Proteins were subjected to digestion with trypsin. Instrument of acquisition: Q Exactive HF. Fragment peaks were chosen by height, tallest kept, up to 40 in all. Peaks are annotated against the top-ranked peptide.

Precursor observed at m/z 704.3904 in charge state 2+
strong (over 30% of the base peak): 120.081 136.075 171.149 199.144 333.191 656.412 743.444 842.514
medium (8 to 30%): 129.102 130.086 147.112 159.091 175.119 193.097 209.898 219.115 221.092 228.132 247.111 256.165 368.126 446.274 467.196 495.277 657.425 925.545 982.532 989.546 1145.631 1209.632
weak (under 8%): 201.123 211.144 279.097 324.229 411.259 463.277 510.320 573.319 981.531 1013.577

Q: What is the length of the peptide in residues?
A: Number of residues: 12.

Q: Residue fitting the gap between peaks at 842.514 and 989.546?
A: Difference 147.032, in line with methionine (M) with oxidation (residue mass 147.035).

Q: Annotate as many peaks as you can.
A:
mz,ion
147.112,y1 +K
333.191,y2 +W
446.274,y3 +L
656.412,y5 +PL
743.444,y6 +S
842.514,y7 +V
989.546,y8 +M(+15.99)
495.277,y8++
1209.632,y10 +GY
199.144,b2 +VV
256.165,b3 +G
129.102,y1-H2O
130.086,y1-NH3
925.545,y8-CH4SO
463.277,y8-CH4SO++
1145.631,y10-CH4SO
171.149,a2
193.097,int. GY-CO
211.144,int. PL
219.115,int. M(+15.99)V-CO
221.092,int. GY
247.111,int. M(+15.99)V
324.229,int. PLL
368.126,int. GYM(+15.99)
411.259,int. SPLL
467.196,int. VGYM(+15.99)
136.075,imm Y
159.091,imm W

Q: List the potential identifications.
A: {"VVGYM(+15.99)VSPLLWK": "99%"}

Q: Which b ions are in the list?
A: b2 and b3.

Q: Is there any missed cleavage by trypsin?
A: Missed sites: 0.

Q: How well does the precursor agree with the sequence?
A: m/z calculated: 704.3889. Resulting error: +2.2 ppm.